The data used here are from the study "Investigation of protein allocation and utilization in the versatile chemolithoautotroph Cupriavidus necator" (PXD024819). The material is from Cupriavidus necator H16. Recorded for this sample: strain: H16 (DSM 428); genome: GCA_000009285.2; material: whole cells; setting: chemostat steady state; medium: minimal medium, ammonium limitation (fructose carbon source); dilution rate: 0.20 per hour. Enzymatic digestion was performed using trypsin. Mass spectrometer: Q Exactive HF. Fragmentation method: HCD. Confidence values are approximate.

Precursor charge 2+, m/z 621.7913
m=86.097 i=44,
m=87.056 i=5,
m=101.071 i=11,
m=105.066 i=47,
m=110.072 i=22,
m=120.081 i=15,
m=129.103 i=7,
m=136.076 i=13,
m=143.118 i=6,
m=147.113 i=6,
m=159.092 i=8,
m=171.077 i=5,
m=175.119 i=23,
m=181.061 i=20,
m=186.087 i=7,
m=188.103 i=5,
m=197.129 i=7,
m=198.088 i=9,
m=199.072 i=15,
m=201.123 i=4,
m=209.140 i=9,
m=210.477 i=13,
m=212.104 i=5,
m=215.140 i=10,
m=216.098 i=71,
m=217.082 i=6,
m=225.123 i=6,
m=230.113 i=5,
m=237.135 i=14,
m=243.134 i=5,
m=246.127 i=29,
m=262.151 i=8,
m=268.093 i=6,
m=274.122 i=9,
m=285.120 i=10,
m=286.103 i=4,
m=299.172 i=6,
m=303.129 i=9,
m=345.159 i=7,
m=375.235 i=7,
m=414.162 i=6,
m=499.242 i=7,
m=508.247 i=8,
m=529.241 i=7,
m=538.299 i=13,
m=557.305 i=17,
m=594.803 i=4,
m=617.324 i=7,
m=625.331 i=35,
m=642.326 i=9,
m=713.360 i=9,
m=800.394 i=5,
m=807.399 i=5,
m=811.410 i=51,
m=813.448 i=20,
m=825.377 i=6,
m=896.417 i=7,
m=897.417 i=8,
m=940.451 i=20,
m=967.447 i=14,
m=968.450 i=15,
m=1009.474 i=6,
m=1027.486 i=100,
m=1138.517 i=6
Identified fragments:
- y8, 1027.486
- b2, 216.098
- y6, 811.410
- y5, 625.331
- y1, 175.119
- y7, 940.451
- b2-17, 199.072
- immonium Y, 136.076
- y4, 538.299
- immonium Q, 101.071
- b3-18, 285.120
- b3, 303.129
- b2-18, 198.088
- immonium W, 159.092
- y3, 375.235
- int. SE, 217.082
- y8-18, 1009.474
- y9-17, 1138.517
- b4-18, 414.162
- a2, 188.103
- b3-17, 286.103
- int. TV, 201.123
Sequence: SQSEWSYTVR (prob. 99%)
Mods: none | Chemical formula: C54H79N15O19 | Calculated monoisotopic mass: 1241.5677 Da | Precursor mass error: +0.3 ppm | Intensity explained: 48% | Bonds covered: 7 of 9 | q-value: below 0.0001 | Species: Cupriavidus necator | Observed mass: 1241.568 Da | Order taken from the database: S1-Q2, T8-V9